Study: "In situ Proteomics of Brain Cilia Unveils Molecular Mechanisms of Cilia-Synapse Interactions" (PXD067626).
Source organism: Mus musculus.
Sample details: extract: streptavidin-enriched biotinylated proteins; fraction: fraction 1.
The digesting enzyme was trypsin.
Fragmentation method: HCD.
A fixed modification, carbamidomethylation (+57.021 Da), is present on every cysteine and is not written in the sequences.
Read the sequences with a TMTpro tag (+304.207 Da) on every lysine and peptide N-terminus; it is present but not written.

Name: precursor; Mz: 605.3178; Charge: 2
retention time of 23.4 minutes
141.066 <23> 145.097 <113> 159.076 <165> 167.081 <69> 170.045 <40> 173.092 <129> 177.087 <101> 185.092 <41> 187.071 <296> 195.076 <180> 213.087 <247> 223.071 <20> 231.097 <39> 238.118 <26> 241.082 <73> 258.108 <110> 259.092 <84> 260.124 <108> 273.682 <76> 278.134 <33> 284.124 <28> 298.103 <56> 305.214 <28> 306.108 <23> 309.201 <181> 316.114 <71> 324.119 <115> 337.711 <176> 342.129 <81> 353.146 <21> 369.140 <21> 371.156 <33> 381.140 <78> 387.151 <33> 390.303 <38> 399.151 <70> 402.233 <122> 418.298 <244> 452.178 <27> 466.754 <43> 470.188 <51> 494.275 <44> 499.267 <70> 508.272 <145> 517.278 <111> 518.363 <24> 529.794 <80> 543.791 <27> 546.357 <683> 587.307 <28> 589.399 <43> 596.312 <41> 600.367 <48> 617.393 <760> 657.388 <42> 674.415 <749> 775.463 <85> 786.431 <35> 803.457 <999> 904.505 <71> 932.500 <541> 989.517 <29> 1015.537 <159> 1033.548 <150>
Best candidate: LQAGEETAS (prob. 99%)
Modified residues: only the fixed ones | Chemical formula: C44[13C]7H85N11[15N]2O20 | Precursor mass error: +0.1 ppm | Intensity explained: 75% | Cleavages seen: 7 of 8 | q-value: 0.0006 | Species: Mus musculus | Order not shown by the fragments: A8-S9
Ions assigned: 803.457 (b5) | 617.393 (b3) | 674.415 (b4) | 546.357 (b2) | 932.500 (b6) | 187.071 (int GE) | 213.087 (int ET-H2O) | 418.298 (b1) | 159.076 (y2-H2O) | 1015.537 (b7-H2O) | 1033.548 (b7) | 173.092 (int TA) | 145.097 (int TA-CO) | 258.108 (int AGE) | 260.124 (y3-H2O) | 177.087 (y2) | 775.463 (a5) | 259.092 (int EE) | 241.082 (int EE-H2O) | 316.114 (int GEE) | 904.505 (a6) | 298.103 (int GEE-H2O) | 600.367 (b3-NH3) | 589.399 (a3) | 657.388 (b4-NH3) | 596.312 (prec-H2O²⁺) | 231.097 (int ET) | 390.303 (a1) | 786.431 (b5-NH3) | 278.134 (y3) | 387.151 (int AGEE) | 305.214 (cleaved tag) | 518.363 (a2)